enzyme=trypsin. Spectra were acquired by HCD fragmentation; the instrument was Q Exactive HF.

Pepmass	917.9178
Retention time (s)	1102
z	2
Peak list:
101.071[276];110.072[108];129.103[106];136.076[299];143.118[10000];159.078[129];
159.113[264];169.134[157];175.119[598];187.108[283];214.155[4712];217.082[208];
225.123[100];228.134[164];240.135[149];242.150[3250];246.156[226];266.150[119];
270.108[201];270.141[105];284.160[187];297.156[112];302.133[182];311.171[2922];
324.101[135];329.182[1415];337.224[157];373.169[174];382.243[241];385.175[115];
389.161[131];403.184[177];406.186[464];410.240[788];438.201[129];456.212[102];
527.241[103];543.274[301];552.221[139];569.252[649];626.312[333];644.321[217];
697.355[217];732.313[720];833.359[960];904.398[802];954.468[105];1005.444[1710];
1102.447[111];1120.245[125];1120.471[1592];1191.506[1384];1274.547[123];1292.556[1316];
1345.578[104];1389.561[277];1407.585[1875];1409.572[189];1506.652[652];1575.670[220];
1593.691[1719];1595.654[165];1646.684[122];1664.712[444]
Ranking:
1. (+57.02)-IASVDTADTATYYC(+57.02)AR 0.75
2. other 0.25
Observed mass: 1833.821 Da
Peak labels: 175.119 is y1; 246.156 is y2; 406.186 is y3; 569.252 is y4; 732.313 is y5; 833.359 is y6; 904.398 is y7; 1005.444 is y8; 1120.471 is y9; 1191.506 is y10; 1292.556 is y11; 1407.585 is y12; 1506.652 is y13; 1593.691 is y14; 1664.712 is y15; 242.150 is b2; 329.182 is b3; 543.274 is b5; 644.321 is b6; 389.161 is y3-NH3; 552.221 is y4-NH3; 1274.547 is y11-H2O; 1389.561 is y12-H2O; 1575.670 is y14-H2O; 311.171 is b3-H2O; 410.240 is b4-H2O; 626.312 is b6-H2O; 697.355 is b7-H2O; 143.118 is a1; 214.155 is a2; 159.078 is internal AS; 159.113 is internal SV-CO; 187.108 is internal SV; 217.082 is internal DT; 302.133 is internal SVD; 324.101 is internal YC(+57.02); 373.169 is internal ASVD; 403.184 is internal SVDT; 136.076 is Y immonium